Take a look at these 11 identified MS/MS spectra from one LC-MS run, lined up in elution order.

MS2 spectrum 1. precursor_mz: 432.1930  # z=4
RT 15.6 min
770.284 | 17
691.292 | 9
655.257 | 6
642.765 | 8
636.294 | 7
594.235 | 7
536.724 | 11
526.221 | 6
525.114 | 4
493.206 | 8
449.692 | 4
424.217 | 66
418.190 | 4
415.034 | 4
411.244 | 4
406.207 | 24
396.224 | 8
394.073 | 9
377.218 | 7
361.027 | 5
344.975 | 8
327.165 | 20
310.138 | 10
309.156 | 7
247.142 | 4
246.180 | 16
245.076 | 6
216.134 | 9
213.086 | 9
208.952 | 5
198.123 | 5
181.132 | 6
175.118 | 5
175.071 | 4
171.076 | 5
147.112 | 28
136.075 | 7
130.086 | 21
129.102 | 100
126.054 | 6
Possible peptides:
#1 ESKPPDSSKDEC[+45.9877]MVK [0.90]
Organism: Bos taurus | Neutral mass: 1724.743 Da
Peak assignments:
y1 147.112
y2 246.180
y3 377.218
y4 526.221
y5 655.257
y6 770.284
y7(2+) 449.692
y8(2+) 493.206
y9(2+) 536.724
y10(2+) 594.235
y11(2+) 642.765
y12(2+) 691.292
y1-H2O 129.102
y1-NH3 130.086
b3-H2O 327.165
b4-H2O 424.217
b6-H2O 636.294
int SS 175.071
int SK-H2O 198.123
int PD 213.086
int SK 216.134
int DE 245.076
int PPD 310.138
int DEC[+45.9877] 394.073
int DSSK 418.190
int DEC[+45.9877]M 525.114

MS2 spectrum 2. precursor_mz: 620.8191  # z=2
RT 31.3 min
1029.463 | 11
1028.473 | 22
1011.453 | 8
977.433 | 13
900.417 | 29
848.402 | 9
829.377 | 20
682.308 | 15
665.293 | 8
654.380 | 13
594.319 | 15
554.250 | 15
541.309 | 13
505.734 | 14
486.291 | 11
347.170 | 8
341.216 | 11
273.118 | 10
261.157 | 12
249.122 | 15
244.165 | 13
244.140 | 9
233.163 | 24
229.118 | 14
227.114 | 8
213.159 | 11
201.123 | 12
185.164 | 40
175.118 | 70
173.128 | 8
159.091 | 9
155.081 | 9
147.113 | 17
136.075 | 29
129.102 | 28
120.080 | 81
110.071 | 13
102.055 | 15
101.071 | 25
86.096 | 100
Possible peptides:
#1 LVQAFQYTDR [0.99]
Modified residues: none | Calculated monoisotopic mass: 1239.6248 Da | Precursor mass error: -0.9 ppm | Bond coverage: 6 of 9 | Organism: Canis lupus | Neutral mass: 1239.624 Da
Peak assignments:
y1 175.118
y4 554.250
y5 682.308
y6 829.377
y7 900.417
y8 1028.473
b2 213.159
b3 341.216
y2-NH3 273.118
y5-NH3 665.293
y8-NH3 1011.453
y8-H2O(2+) 505.734
b5-H2O 541.309
a2 185.164
int QAF 347.170
immonium L/I 86.096
immonium Q 101.071
immonium F 120.080
immonium Y 136.075

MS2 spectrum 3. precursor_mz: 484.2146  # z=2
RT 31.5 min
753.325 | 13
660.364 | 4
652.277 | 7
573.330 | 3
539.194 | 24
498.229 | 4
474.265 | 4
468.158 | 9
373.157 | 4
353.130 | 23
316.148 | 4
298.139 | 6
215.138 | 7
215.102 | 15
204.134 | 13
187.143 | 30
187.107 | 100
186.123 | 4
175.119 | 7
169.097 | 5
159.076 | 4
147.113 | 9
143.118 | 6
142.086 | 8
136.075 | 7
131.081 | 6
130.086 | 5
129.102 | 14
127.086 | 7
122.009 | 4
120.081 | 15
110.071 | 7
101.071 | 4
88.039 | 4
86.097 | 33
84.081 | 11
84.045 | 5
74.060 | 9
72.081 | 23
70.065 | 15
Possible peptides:
#1 DVTIADC[+45.9877]GK [0.90]
Organism: Canis lupus | Neutral mass: 966.415 Da
Peak assignments:
y1 147.113
y2 204.134
y3 353.130
y4 468.158
y5 539.194
y6 652.277
y7 753.325
b2 215.102
b3 316.148
y1-H2O 129.102
y1-NH3 130.086
y2-H2O 186.123
b3-H2O 298.139
a1 88.039
a2 187.107
int TI-CO 187.143
int TI 215.138
immonium V 72.081
immonium T 74.060
immonium K-NH3 84.081
immonium L/I 86.097

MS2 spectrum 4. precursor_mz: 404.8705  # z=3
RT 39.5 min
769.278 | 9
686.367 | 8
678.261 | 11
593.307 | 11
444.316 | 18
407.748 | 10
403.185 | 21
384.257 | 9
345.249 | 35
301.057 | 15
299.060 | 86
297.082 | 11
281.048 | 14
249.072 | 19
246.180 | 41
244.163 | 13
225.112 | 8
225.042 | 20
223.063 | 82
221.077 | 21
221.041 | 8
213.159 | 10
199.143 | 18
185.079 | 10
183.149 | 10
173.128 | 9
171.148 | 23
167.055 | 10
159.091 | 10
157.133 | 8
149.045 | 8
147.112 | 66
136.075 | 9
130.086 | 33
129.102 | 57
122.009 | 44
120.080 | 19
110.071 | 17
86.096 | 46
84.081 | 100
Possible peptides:
#1 KVVGC[+45.9877]SC[+45.9877]VVVK [0.90]
Organism: Canis lupus | Neutral mass: 1211.590 Da
Peak assignments:
y1 147.112
y2 246.180
y3 345.249
y3(2+) 173.128
y4 444.316
y5 593.307
b4 384.257
b7 769.278
y1-H2O 129.102
y1-NH3 130.086
immonium K-NH3 84.081

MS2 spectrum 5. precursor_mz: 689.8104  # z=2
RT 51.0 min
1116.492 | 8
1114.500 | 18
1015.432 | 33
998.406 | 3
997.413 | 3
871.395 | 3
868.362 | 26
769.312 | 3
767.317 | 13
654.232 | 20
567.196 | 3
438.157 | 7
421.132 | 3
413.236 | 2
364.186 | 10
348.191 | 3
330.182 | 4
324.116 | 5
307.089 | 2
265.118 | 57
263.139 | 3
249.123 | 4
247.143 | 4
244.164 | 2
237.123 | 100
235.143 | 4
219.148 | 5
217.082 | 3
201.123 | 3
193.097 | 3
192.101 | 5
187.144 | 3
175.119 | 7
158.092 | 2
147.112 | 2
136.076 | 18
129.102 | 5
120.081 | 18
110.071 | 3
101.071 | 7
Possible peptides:
#1 TYVFTISENC[+45.9877]R [0.90]
Neutral mass: 1377.606 Da
Peak assignments:
y1 175.119
y2 324.116
y3 438.157
y4 567.196
y5 654.232
y6 767.317
y7 868.362
y8 1015.432
y9 1114.500
b2 265.118
b3 364.186
y1-NH3 158.092
y2-NH3 307.089
y3-NH3 421.132
y8-H2O 997.413
y8-NH3 998.406
a2 237.123
int IS 201.123
int SE 217.082
int VF-CO 219.148
int YV-CO 235.143
int VF 247.143
int FT 249.123
int YV 263.139
int VFT-H2O 330.182
int VFT 348.191
immonium F 120.081
immonium Y 136.076

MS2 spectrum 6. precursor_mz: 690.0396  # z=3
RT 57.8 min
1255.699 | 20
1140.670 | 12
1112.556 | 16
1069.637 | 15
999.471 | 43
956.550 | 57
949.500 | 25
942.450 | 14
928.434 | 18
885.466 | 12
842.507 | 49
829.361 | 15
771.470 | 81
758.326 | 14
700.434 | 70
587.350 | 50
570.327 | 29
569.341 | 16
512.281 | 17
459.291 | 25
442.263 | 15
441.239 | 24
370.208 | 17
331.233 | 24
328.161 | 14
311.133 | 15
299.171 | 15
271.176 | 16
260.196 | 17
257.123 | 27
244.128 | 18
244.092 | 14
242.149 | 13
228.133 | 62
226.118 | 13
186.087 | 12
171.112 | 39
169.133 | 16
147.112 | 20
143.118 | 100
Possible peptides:
#1 GLGADGVDKDALNAAIQQAIK [0.99]
Modified residues: none | Calculated monoisotopic mass: 2067.0960 Da | Precursor mass error: +0.5 ppm | Bond coverage: 15 of 20 | Organism: Canis lupus | Neutral mass: 2067.097 Da
Peak assignments:
y1 147.112
y2 260.196
y3 331.233
y4 459.291
y5 587.350
y6 700.434
y7 771.470
y8 842.507
y9 956.550
y10 1069.637
y11 1140.670
y12 1255.699
y17(2+) 885.466
y19(2+) 949.500
b2 171.112
b3 228.133
b4 299.171
b10 928.434
b11 999.471
b12 1112.556
y4-NH3 442.263
y5-NH3 570.327
a2 143.118
a4 271.176
int NA 186.087
int IQ 242.149
int GAD 244.092
int DK 244.128
int QQ 257.123
int QQA 328.161
int IQQ 370.208

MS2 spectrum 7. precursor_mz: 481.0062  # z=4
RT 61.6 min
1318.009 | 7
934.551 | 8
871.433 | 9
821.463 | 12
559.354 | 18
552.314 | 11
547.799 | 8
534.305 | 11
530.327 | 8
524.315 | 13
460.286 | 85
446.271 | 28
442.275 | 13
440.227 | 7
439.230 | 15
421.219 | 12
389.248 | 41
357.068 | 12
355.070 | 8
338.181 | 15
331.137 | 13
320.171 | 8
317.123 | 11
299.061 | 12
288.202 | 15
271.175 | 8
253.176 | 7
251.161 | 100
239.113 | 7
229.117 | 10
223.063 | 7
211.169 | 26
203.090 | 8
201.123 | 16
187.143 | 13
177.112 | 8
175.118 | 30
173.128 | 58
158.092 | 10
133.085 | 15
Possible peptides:
#1 SLHTLFGDKLC[+45.9877]TVATLR [0.90]
Organism: Homo sapiens | Neutral mass: 1919.996 Da
Peak assignments:
y1 175.118
y2 288.202
y3 389.248
y4 460.286
y5 559.354
b2 201.123
b3 338.181
b4 439.230
b5 552.314
b8 871.433
y1-NH3 158.092
y2-NH3 271.175
y4-H2O 442.275
b3-H2O 320.171
b4-H2O 421.219
b5-H2O 534.305
b10-H2O(2+) 547.799
a2 173.128
a5 524.315
int HT 239.113

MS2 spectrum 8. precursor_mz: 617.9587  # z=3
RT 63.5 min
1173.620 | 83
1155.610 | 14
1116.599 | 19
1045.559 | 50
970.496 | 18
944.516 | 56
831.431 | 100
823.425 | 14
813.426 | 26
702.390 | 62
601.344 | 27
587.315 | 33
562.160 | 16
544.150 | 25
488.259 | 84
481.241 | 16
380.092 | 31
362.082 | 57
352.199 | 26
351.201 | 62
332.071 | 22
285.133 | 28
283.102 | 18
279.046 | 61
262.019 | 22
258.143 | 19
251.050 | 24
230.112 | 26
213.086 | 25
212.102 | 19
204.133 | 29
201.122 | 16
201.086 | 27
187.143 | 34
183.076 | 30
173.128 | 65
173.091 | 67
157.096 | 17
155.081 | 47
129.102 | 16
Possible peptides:
#1 EAC[+45.9877]ETVGATLETLHFGK [0.90]
Organism: Canis lupus | Neutral mass: 1850.854 Da
Peak assignments:
y2 204.133
y3 351.201
y4 488.259
y5 601.344
y6 702.390
y7 831.431
y8 944.516
y9 1045.559
y10 1116.599
y11 1173.620
y11(2+) 587.315
b2 201.086
y1-H2O 129.102
y7-H2O 813.426
y11-H2O 1155.610
b2-H2O 183.076
b3-H2O 332.071
b5-H2O 562.160
a2 173.091
int VG 157.096
int TV-CO 173.128
int TV 201.122
int GAT-H2O 212.102
int GAT 230.112
int C[+45.9877]E-CO 251.050
int TVG 258.143
int C[+45.9877]E 279.046
int HF 285.133
int TLH 352.199
int C[+45.9877]ET-H2O 362.082
int C[+45.9877]ET 380.092
int ETLH 481.241

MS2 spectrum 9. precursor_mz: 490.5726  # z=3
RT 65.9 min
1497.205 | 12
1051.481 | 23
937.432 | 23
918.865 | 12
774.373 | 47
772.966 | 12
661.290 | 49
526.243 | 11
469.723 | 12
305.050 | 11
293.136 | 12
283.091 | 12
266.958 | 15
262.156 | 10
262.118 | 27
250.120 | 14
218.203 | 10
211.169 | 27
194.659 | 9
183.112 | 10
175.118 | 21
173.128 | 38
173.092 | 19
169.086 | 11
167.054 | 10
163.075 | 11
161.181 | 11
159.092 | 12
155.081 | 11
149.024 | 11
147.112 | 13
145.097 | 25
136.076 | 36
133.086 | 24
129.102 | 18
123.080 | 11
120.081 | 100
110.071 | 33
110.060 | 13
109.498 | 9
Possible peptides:
#1 ATVFNYLSHC[+45.9877]IR [0.90]
Neutral mass: 1468.696 Da
Peak assignments:
y1 175.118
y5 661.290
y6 774.373
y7 937.432
y8 1051.481
y8(2+) 526.243
b2 173.092
b2-H2O 155.081
a2 145.097
int FN 262.118
immonium H 110.071
immonium F 120.081
immonium Y 136.076

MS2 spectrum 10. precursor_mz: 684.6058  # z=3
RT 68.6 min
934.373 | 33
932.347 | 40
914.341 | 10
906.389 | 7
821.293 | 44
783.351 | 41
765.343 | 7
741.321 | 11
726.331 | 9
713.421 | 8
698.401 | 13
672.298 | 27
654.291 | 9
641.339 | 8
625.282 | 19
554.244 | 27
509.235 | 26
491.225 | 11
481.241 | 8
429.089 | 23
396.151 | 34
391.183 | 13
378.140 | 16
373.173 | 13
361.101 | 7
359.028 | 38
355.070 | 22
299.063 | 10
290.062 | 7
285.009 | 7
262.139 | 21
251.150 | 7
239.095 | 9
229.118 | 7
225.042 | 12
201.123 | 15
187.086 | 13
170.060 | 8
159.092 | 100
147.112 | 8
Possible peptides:
#1 EEHLYC[+45.9877]IWC[+45.9877]GTAYEDK [0.90]
Neutral mass: 2050.796 Da
Peak assignments:
y1 147.112
y2 262.139
y3 391.183
y4 554.244
y5 625.282
y6 726.331
y7 783.351
y8 932.347
b3 396.151
b4 509.235
b5 672.298
b6 821.293
b7 934.373
y3-H2O 373.173
y3-H2O(2+) 187.086
y7-H2O 765.343
y8-H2O 914.341
b3-H2O 378.140
b4-H2O 491.225
b5-H2O 654.291
a4 481.241
a7 906.389
int HL 251.150
immonium W 159.092

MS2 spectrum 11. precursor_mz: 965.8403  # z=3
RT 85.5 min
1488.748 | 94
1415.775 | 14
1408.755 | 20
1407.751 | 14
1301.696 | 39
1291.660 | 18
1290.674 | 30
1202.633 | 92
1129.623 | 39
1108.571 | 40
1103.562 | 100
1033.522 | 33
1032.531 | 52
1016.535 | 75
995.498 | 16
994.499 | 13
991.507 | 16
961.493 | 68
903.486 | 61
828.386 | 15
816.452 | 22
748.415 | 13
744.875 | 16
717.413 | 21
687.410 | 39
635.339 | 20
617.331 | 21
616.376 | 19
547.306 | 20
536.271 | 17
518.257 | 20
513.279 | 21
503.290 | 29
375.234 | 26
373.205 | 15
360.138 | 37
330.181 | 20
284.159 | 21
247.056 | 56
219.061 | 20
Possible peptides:
#1 GLYGIKDDVFLSVPC[+45.9877]ILGQNGISDVVK [0.90]
Neutral mass: 2894.499 Da
Peak assignments:
y5 547.306
y7 717.413
y10 1016.535
y11 1129.623
y14 1488.748
y14(2+) 744.875
b9 961.493
b10 1108.571
b13 1407.751
b12-H2O 1290.674
b12-NH3 1291.660
int SVP 284.159
int PC[+45.9877]I 360.138
b13 isotope 1408.755

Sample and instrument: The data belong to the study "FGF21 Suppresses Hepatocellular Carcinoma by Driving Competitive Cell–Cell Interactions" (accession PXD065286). Taxon: Canis lupus familiaris. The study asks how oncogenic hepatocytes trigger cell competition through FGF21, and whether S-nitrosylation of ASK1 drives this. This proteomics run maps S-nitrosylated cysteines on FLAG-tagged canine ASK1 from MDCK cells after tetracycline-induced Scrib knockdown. Conditions of this sample: strain: MDCK; material: cells; genotype: FLAG-tagged ASK1 stable expression with tetracycline-inducible Scrib shRNA; extract: biotin switch, anti-FLAG immunoprecipitation of ASK1, trypsin digest. Proteins were subjected to digestion with trypsin. Instrument | Q Exactive.